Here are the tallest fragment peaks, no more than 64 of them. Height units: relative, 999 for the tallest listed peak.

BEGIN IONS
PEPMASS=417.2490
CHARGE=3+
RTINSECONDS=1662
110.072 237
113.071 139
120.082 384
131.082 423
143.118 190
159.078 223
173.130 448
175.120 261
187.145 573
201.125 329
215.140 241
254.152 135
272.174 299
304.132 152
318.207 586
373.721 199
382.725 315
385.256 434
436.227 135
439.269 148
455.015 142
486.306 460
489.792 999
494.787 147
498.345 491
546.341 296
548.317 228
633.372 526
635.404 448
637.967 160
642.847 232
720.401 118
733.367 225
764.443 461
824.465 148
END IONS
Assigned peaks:
y1 175.120
y2 272.174
y3 385.256
y4 498.345
y5 635.404
y5²⁺ 318.207
y6 764.443
y6²⁺ 382.725
y7²⁺ 439.269
y9²⁺ 546.341
b2 159.078
b9²⁺ 489.792
y6-H2O²⁺ 373.721
b3-H2O 254.152
a2 131.082
TI-CO internal 187.145
TI internal 215.140
immonium H 110.072
Assignment: GTITIEHILPR - confident
Calculated mass: 1248.7190 Da; Error: +4.9 ppm; Intensity explained: 62%; Backbone bonds with an ion: 8 of 10; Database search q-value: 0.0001

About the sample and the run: Sampled organism(s): Desulfofundulus sp. TPOSR. The sample: strain: TPOSR (DSM 110707); genome: GCF_011393055.1; material: cells; treatment: lactate (20 mM) as electron donor; time: mid-exponential phase. Cleaved with trypsin. The spectra come from Orbitrap Exploris 480, and fragmentation was by HCD.